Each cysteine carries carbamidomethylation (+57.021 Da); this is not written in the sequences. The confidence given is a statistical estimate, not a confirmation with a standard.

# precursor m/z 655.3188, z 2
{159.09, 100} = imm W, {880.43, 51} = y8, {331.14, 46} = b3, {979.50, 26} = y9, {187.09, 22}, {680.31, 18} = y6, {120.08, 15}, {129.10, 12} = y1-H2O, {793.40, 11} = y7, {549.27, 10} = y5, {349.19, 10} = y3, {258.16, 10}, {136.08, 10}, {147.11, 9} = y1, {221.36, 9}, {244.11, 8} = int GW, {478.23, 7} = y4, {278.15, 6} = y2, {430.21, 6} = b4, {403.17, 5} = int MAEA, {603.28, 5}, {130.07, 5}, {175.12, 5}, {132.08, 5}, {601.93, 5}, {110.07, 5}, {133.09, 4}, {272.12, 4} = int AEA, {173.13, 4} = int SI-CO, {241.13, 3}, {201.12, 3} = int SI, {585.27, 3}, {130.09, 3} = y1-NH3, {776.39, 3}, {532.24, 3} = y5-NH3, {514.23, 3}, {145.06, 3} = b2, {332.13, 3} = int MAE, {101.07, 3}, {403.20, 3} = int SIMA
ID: SGWVSIMAEAMK
Certainty: firm
Other candidates: none close
PTMs: none
Mass error: +1.8 ppm
Source protein: Protein SERAC1 (SERAC1, Q96JX3)
Protein positions: 338-349
Organism: Homo sapiens
Observed mass: 1308.623 Da
Stretches of unproven order: S1-G2

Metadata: The sample analysed here came from Homo sapiens. Sample conditions: material: kidney tissue; method: LC-MS/MS, Q Exactive HF. Cleaved with trypsin. Fragmented using HCD.